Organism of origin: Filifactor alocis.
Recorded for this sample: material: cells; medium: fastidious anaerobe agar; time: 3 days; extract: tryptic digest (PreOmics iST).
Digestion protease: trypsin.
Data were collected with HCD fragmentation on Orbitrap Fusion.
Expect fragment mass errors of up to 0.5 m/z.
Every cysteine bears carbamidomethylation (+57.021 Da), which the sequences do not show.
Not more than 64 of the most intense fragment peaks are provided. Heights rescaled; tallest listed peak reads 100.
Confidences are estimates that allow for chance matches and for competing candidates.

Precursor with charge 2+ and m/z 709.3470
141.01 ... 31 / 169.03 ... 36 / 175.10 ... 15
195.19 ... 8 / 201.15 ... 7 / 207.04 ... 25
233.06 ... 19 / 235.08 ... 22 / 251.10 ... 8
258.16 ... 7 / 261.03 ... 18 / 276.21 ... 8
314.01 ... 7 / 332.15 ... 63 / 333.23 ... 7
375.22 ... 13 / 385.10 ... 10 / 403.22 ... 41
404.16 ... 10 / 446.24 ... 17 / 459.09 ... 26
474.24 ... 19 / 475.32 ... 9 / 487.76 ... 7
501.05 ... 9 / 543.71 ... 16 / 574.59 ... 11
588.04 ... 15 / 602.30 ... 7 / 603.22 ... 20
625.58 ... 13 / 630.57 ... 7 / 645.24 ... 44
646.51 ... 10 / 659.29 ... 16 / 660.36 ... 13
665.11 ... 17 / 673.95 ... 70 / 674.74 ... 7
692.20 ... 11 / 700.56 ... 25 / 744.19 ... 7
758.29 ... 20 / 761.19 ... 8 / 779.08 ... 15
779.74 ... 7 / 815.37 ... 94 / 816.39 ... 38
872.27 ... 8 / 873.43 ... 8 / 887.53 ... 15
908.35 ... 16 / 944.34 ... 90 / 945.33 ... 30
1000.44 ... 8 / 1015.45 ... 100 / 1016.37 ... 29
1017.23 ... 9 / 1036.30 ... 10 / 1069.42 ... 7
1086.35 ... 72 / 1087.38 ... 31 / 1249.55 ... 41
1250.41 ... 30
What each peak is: y9 1015.45, y7 815.37, y8 944.34, y10 1086.35, y12 2+ 673.95, b3 332.15, y5 645.24, y11 1249.55, b4 403.22, y7 M+1 816.39, b2 169.03, a2 141.01, y10 M+1 1087.38, y8 M+1 945.33, y11 M+1 1250.41, y9 M+1 1016.37, y3 459.09, p-H2O 2+ 700.56, y6 758.29, b6 603.22, b5 474.24, a5 446.24, y10 2+ 543.71, y1 175.10, a4 375.22, y11 2+ 625.58, b4 M+1 404.16, b4-H2O 385.10, y10-NH3 1069.42, b3-H2O 314.01
Peptide call: APYAAEGLGEHFR
Assignment confidence: 0.99
Elemental formula: C64H92N18O19
Mass error: +0.6 ppm
Protein match: 4-hydroxybutyrate coenzyme A transferase (cat, D6GQD7)
Residues whose order the peaks leave open: G9-E10, H11-F12